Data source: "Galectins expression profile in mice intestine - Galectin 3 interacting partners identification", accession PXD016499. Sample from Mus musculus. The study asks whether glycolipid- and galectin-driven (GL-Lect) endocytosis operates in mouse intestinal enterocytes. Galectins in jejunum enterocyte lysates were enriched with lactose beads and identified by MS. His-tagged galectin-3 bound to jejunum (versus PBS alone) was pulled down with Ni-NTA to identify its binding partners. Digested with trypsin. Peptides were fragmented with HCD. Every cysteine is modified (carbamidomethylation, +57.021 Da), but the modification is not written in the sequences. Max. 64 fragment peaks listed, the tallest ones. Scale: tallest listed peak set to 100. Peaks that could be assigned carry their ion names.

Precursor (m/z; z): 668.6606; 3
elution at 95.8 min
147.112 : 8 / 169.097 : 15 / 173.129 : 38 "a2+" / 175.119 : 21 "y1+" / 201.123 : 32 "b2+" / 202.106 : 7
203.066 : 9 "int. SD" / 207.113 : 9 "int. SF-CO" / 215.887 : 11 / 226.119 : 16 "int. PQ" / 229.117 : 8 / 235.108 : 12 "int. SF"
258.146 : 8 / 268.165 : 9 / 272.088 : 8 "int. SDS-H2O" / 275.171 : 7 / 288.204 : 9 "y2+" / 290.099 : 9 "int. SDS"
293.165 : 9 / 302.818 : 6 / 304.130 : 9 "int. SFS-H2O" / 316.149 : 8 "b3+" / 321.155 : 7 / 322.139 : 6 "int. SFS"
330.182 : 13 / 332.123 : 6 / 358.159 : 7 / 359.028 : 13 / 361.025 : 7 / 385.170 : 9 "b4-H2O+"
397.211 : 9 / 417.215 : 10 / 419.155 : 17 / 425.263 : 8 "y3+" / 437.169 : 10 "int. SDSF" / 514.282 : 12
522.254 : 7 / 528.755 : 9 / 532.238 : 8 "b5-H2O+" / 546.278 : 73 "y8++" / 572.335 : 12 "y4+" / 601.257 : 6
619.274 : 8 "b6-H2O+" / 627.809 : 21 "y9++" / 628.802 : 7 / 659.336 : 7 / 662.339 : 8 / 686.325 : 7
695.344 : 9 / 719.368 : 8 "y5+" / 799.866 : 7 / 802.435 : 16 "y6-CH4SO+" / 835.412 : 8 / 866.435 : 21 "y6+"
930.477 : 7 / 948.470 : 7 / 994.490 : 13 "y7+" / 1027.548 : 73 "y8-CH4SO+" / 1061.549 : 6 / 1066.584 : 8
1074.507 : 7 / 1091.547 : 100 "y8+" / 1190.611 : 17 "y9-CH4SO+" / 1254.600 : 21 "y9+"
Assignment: LSDSFSLYPQFM[Oxidation]FHLR [99%]
Modified residues: oxidation on M12; Chemical formula: C94H134N22O25S; Error: -0.6 ppm; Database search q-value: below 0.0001; Neutral mass: 2002.960 Da; Stretches of unproven order: L1-S2, S4-L7